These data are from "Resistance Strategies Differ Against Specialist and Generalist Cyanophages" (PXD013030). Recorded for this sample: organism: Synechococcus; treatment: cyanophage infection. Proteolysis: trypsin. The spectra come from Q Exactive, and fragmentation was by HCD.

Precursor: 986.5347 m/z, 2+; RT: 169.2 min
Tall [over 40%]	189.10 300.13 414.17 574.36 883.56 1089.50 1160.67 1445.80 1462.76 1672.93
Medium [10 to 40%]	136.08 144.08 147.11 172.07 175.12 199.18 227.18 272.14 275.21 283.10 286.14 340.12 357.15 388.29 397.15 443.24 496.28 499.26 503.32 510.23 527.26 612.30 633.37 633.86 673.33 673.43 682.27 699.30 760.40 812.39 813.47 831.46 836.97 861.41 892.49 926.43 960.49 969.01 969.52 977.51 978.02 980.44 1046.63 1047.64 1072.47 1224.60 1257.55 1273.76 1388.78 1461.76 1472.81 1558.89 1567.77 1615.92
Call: [Carbamidomethyl]-NQGGLGDINYPLVADLKK, 50%
Observed mass: 1971.055 Da
Fragment matches:
imm Y	136.08
a1	144.08
y1	147.11
b1	172.07
a2	272.14
y2	275.21
b2-NH3	283.10
int LGD	286.14
b2	300.13
b3-NH3	340.12
b3	357.15
y3	388.29
b4-NH3	397.15
b4	414.17
int PLVAD	496.28
a5	499.26
y4	503.32
b5-NH3	510.23
b5	527.26
y5	574.36
y6	673.43
b7-NH3	682.27
b7	699.30
b8	812.39
y16^2	836.97
y8	883.56
y17-NH3^2	892.49
b9	926.43
p-NH3^2	978.02
y9	1046.63
b10-NH3	1072.47
b10	1089.50
y10	1160.67
y11	1273.76
y12	1388.78
y13	1445.80
y14	1558.89
y15	1615.92
y16	1672.93